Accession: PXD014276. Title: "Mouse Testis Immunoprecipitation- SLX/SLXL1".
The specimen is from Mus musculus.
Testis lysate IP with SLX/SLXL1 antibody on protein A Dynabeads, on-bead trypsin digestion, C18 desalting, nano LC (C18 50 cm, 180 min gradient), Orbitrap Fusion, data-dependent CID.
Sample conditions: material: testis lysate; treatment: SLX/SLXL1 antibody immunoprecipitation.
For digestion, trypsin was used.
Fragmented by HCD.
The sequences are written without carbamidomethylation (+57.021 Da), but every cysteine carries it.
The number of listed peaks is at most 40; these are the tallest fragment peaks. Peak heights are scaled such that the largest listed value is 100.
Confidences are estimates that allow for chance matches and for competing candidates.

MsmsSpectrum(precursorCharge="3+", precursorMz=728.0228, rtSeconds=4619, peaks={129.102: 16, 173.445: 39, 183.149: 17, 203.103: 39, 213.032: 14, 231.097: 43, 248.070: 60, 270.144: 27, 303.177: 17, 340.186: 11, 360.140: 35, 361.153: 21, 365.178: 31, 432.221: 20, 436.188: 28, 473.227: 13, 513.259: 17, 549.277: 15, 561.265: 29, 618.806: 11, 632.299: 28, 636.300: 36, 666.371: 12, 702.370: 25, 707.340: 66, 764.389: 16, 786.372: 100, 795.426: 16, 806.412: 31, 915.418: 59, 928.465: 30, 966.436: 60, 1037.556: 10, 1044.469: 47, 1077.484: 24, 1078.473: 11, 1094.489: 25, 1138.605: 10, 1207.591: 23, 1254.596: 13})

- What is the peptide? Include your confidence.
  TEEIKTPEPLEEGPAEEAGR
Confidence in the match: near certain

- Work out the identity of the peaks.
  y3 303.177
y4 432.221
y5 561.265
y6 632.299
y7(2+) 365.178
y8 786.372
y9 915.418
y10 1044.469
y12 1254.596
b2 231.097
b3 360.140
b4 473.227
b6 702.370
b8 928.465
b9(2+) 513.259
b10 1138.605
y12-H2O(2+) 618.806
a2 203.103
internal EPL 340.186
Apparently also in the isolation window: SCLQCVASLCEK, 2+, precursor 727.83. Ions: b2 248.070, b3 361.153, y3 436.188, y5 636.300, y6 707.340, y7 806.412, y8 966.436, y10 1207.591